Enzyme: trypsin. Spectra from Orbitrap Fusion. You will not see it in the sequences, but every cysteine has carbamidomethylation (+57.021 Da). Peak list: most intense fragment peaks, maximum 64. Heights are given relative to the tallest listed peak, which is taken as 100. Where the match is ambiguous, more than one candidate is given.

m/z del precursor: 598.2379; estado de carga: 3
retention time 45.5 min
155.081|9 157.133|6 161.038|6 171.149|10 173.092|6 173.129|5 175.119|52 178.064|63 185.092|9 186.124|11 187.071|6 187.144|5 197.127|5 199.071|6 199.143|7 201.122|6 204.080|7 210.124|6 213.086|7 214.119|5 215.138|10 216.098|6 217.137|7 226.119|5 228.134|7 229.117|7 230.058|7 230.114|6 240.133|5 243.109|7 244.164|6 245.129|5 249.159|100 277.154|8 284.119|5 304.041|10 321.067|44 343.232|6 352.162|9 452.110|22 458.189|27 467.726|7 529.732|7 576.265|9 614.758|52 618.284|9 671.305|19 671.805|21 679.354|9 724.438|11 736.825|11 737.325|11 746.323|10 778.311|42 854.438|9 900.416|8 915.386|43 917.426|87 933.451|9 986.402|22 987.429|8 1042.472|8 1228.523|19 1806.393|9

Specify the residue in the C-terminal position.
Arginine (R)

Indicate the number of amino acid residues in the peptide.
15 residues long.

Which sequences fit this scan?
#1 CCMLGNAAHCEQADR: 0.99

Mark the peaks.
{"y1": 175.119, "y11^2+": 614.758, "b2": 321.067, "y7": 915.386, "y6": 778.311, "y7^2+": 458.189, "b3": 452.110, "y8": 986.402, "y12^2+ iso1": 671.805, "y12^2+": 671.305, "y11": 1228.523, "y13^2+ iso1": 737.325, "y13^2+": 736.825, "y5": 618.284, "int. GNA": 243.109, "y4^2+": 245.129}

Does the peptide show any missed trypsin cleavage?
No.

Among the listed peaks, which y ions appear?
y1, y4, y5, y6, y7, y8, y11, y12 and y13.

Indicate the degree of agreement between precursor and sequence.
Referenced to the computed m/z of 598.2376, the error is +0.5 ppm.

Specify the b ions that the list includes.
b2 and b3.